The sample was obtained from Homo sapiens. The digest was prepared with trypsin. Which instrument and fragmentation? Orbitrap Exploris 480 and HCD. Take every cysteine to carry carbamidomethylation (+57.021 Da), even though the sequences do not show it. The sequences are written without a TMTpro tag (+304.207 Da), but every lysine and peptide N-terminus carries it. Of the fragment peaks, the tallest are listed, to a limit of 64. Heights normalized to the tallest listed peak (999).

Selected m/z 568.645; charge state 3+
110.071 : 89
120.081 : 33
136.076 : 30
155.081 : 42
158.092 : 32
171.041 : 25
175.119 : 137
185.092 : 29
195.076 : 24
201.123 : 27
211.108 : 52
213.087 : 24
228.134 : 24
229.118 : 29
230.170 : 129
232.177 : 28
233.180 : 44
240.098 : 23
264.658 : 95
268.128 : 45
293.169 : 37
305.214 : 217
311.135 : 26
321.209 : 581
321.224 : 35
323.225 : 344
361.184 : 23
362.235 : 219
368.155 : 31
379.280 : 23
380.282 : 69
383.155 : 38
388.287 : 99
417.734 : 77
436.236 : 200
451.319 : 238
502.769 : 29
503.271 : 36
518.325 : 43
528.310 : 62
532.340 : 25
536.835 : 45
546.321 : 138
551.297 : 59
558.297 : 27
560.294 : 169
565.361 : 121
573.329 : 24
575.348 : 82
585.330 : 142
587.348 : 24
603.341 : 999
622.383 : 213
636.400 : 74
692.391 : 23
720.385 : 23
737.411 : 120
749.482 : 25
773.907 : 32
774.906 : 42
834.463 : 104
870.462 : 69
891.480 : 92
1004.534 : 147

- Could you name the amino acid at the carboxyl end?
  Lysine (K)

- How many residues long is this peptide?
  Residue count: 12.

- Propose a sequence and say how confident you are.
  GPSGPP[Oxidation]GPDGNK
Assignment confidence: good, 90%
Close rivals: none found

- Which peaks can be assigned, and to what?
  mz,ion
155.081,int GP
185.092,int PS
211.108,int PP[Oxidation]
213.087,int PD
268.128,int GPP[Oxidation]
305.214,whole tag
362.235,b1
383.155,int P[Oxidation]GPD
417.734,y5++
451.319,y1
502.769,y7++
503.271,y7++ iso1
518.325,a3
528.310,b3-H2O
546.321,b3
551.297,y8++
565.361,y2
575.348,a4
585.330,b4-H2O
603.341,b4
622.383,y3
720.385,y4-NH3
737.411,y4
834.463,y5
870.462,b7
891.480,y6
1004.534,y7

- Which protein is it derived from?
  Collagen alpha-2(I) chain (COL1A2, P08123), residues 610 to 621.

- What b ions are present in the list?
  b1, b3, b4 and b7.